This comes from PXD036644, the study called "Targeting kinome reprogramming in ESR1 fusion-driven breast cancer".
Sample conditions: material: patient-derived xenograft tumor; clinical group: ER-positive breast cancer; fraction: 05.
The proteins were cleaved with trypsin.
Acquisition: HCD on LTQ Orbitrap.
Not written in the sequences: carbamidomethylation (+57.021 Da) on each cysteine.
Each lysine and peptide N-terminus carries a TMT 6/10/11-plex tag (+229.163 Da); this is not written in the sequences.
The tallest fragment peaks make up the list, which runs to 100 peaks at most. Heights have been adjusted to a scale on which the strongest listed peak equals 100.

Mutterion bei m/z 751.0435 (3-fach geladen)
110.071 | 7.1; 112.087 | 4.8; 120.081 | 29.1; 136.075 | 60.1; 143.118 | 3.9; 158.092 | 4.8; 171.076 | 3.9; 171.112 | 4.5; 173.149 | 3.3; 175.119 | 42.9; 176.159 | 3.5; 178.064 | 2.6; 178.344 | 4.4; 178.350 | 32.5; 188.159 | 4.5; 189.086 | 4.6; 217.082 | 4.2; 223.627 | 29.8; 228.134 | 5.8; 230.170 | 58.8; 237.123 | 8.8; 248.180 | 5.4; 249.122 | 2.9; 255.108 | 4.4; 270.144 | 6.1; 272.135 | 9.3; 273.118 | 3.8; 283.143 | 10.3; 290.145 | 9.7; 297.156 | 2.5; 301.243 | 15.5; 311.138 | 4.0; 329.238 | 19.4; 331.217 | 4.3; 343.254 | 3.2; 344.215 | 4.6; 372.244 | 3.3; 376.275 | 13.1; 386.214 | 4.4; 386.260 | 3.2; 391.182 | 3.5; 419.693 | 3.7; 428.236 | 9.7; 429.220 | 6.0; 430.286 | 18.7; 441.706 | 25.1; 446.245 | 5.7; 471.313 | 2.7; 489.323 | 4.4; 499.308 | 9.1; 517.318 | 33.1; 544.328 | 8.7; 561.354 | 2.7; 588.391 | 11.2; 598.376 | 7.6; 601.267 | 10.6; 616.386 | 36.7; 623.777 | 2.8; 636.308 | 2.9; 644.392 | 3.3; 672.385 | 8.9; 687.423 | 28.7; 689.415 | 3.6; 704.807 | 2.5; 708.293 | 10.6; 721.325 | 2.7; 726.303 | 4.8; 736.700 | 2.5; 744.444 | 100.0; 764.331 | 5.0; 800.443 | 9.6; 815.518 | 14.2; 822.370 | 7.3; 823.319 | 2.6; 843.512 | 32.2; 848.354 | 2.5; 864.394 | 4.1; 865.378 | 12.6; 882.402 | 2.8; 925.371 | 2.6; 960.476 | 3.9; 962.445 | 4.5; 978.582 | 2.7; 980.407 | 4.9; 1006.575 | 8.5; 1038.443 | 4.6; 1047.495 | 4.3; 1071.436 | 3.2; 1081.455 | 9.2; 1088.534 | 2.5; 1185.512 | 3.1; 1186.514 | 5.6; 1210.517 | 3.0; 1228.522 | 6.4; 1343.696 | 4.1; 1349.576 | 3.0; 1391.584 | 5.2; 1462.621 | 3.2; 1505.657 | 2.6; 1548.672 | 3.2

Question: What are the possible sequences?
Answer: VTSVAGVYFTDTYGDRDR
Estimated probability: 0.99

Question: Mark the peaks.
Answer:
  175.12 y(1)+
  290.15 y(2)+
  446.25 y(3)+
  223.63 y(3)++
  391.18 y(6)++
  882.40 y(7)+
  441.71 y(7)++
  704.81 y(11)++
  329.24 b(1)+
  430.29 b(2)+
  517.32 b(3)+
  616.39 b(4)+
  687.42 b(5)+
  744.44 b(6)+
  843.51 b(7)+
  1006.58 b(8)+
  158.09 y(1)-NH3+
  272.14 y(2)-H2O+
  273.12 y(2)-NH3+
  428.24 y(3)-H2O+
  429.22 y(3)-NH3+
  601.27 y(5)-NH3+
  764.33 y(6)-NH3+
  864.39 y(7)-H2O+
  865.38 y(7)-NH3+
  980.41 y(8)-NH3+
  1081.46 y(9)-NH3+
  1228.52 y(10)-NH3+
  1391.58 y(11)-NH3+
  499.31 b(3)-H2O+
  598.38 b(4)-H2O+
  301.24 a(1)+
  489.32 a(3)+
  588.39 a(4)+
  815.52 a(7)+
  978.58 a(8)+
  143.12 internal VA-CO
  171.08 internal TS-H2O
  171.11 internal VA
  189.09 internal TS
  217.08 internal TD
  228.13 internal VAG
  249.12 internal FT
  283.14 internal YF-CO
  311.14 internal YF
  112.09 immonium R-NH3
  120.08 immonium F
  136.08 immonium Y
  230.17 whole tag

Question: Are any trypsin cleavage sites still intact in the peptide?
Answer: 1; cleavage was missed after R16.